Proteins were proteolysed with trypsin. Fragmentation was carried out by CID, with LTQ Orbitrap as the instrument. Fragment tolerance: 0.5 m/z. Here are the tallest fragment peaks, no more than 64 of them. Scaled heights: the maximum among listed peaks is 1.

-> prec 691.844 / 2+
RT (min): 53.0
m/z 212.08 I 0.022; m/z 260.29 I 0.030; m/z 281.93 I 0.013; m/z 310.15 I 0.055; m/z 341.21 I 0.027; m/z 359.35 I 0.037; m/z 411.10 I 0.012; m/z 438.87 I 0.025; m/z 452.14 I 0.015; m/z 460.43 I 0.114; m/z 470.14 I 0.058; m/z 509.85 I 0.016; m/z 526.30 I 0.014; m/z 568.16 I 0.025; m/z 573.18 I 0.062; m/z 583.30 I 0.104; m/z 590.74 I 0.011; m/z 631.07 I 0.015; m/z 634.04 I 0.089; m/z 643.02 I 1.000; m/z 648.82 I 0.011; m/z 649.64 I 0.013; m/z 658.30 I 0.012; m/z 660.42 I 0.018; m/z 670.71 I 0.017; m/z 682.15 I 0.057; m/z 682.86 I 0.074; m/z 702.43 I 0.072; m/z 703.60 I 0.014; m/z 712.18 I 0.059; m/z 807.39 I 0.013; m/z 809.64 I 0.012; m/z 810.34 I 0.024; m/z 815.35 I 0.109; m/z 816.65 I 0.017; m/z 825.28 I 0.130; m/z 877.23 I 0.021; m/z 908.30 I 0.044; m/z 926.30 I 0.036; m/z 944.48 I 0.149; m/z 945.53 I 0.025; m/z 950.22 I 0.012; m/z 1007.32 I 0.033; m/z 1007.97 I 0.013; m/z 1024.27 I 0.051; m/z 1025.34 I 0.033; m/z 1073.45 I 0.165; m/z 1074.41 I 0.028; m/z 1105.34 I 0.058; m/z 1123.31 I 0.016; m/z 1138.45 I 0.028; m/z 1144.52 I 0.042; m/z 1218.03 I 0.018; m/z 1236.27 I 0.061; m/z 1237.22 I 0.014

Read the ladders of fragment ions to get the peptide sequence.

The neutral mass calculated from the precursor m/z 691.844 and charge 2+ is 1381.673 Da.

y ladder (C-terminus first), start = water + proton (19.018):
y2 260.29: +241.27 = possibly K/Q + L/I (order not shown)
y3 359.35: +99.06 = V
y4 460.43: +101.08 = T
y5 573.18: +112.75 = L/I
y6 702.43: +129.25 = E
y7 815.35: +112.92 = L/I
y8 944.48: +129.13 = E
y9 1073.45: +128.97 = E
y10 1144.52: +71.07 = A
Mass difference, last y ion to MH+: 238.16 = possibly H + T (order not shown)

The b series goes from the N-terminus, and its starting value is a proton (1.007):
b? 310.15: +309.14 = an open gap
b? 438.87: +128.72 = E
b? 568.16: +129.29 = E
b? 810.34: +242.18 = possibly E + L/I, or K/Q + N (order not shown)
b? 1024.27: +213.93 = possibly D + V, or L/I + T (order not shown)
Difference between MH+ less water and the last b ion: 340.40 = an open gap

Sequence with mass gaps: <238.16>AEELELTV<241.27>. Read L as L or I.

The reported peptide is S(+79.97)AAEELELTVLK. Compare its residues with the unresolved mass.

The gap of 238.16 is S(+79.97)A, calculated 238.035.
The gap of 241.27 is LK, calculated 241.179.
The whole peptide comes to 1381.674 Da, against 1381.673 measured.

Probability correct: 0.99
Peak annotations: b3-H3PO4 at 212.08, y2 at 260.29, b3 at 310.15, y3 at 359.35, b4 at 438.87, y4 at 460.43, b5-H3PO4 at 470.14, b5 at 568.16, y5 at 573.18, b6-H3PO4 at 583.30, precursor-H3PO4 2+ at 643.02, precursor-H2O 2+ at 682.86, y6 at 702.43, y6 iso1 at 703.60, b7-H3PO4 at 712.18, b7 at 810.34, y7 at 815.35, b8-H3PO4 at 825.28, b9-H3PO4 at 926.30, y8 at 944.48, y8 iso1 at 945.53, b9 at 1024.27, y9 at 1073.45, y9 iso1 at 1074.41, b10-H2O at 1105.34, b11-H3PO4 at 1138.45, y10 at 1144.52